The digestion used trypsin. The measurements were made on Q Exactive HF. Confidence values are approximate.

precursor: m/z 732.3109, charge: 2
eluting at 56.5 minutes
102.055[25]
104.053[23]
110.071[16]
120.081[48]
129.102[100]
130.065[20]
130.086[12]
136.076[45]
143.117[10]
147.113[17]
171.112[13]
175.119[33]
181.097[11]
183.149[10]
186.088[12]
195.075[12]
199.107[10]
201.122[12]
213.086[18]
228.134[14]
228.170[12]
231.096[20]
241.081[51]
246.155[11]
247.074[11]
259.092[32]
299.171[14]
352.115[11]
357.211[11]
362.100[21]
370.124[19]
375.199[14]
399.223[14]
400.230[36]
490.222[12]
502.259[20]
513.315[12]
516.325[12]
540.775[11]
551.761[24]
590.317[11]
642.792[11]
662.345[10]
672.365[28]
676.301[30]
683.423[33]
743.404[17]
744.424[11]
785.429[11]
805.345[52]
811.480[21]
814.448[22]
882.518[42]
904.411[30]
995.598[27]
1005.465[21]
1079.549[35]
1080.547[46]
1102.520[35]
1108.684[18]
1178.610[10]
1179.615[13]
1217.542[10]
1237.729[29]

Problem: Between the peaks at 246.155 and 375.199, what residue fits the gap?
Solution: Subtraction gives 129.044, which matches the residue mass of glutamate (E) (129.043).

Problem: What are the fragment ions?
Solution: {"175.119": "y1", "246.155": "y2", "375.199": "y3", "490.222": "y4", "676.301": "y5", "805.345": "y6", "904.411": "y7", "1005.465": "y8", "1102.520": "y9", "551.761": "y9^2+", "1217.542": "y10", "247.074": "b2", "362.100": "b3", "102.055": "imm(E)", "104.053": "imm(M)"}

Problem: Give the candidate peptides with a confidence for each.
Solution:
1. MDDPTVEWDEAR (confident, 99%)
Apparently also in the isolation window: VKELLAQGLLPQR (2+, m/z 732.95): b2 228.170, b3 357.211, y3 400.230, y4 513.315, y7 811.480, y8 882.518, y9 995.598, y10 1108.684, y11 1237.729